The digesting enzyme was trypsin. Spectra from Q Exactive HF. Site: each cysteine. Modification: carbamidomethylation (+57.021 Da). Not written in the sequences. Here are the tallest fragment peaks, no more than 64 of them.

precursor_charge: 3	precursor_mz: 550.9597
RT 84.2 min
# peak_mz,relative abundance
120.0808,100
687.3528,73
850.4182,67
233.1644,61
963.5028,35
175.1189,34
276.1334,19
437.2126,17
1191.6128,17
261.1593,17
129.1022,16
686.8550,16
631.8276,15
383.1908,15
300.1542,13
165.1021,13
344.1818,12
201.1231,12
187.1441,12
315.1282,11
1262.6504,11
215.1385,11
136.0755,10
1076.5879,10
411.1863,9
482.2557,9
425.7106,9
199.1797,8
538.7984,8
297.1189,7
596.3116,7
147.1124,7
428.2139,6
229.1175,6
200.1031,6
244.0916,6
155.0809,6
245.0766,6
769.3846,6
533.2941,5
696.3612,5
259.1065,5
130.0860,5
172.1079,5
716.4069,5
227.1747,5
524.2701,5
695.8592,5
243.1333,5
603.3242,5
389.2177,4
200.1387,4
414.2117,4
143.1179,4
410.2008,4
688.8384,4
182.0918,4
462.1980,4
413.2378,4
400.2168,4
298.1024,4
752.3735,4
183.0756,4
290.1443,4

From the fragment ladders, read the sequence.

The precursor m/z of 550.9597 at charge 3+ translates to a neutral mass of 1649.857 Da.

y ladder from the C-terminus, baseline water + proton = 19.018:
y1 175.1189: +156.1011 = R
y2 290.1443: +115.0254 = D
y3 437.2126: +147.0683 = F
y5 687.3528: +250.1402 = a gap (could be H + L/I, in either order)
y6 850.4182: +163.0654 = Y
y7 963.5028: +113.0846 = L/I
y8 1076.5879: +113.0851 = L/I
y9 1191.6128: +115.0249 = D
y10 1262.6504: +71.0376 = A
Step from the final y ion to the whole peptide (MH+): 388.21 = an unresolved gap

b series | from N-terminus | start H+ (1.007):
b2 261.1593: +260.1520 = a gap (could be F + L/I, in either order)
b3 389.2177: +128.0584 = Q

Sequence with mass gaps: [260.1520]QADLLY[250.1402]FDR. L = Leu or Ile.

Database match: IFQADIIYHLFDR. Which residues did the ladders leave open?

Gap 260.1520 -> IF (260.152)
Gap 250.1402 -> HL (250.143)
The whole peptide comes to 1649.857 Da, against 1649.857 measured.

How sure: 99%
Assignments: {"Imm-F": 120.0808, "Imm-Y": 136.0755, "QA-CO internal": 172.1079, "y1": 175.1189, "II-CO internal": 199.1797, "QA internal": 200.1031, "DI-CO internal": 201.1231, "II internal": 227.1747, "DI internal": 229.1175, "a2": 233.1644, "b2": 261.1593, "FQ internal": 276.1334, "y2": 290.1443, "ADI internal": 300.1542, "QAD internal": 315.1282, "y5 2+": 344.1818, "b3": 389.2177, "ADII internal": 413.2378, "IYH internal": 414.2117, "y6 2+": 425.7106, "QADI internal": 428.2139, "y3": 437.2126, "FQAD internal": 462.1980, "y7 2+": 482.2557, "y8 2+": 538.7984, "y9 2+": 596.3116, "y10 2+": 631.8276, "y11-H2O 2+": 686.8550, "y5": 687.3528, "y11 2+": 695.8592, "y11 2+ 13C": 696.3612, "y12 2+": 769.3846, "y6": 850.4182, "y7": 963.5028, "y8": 1076.5879, "y9": 1191.6128, "y10": 1262.6504}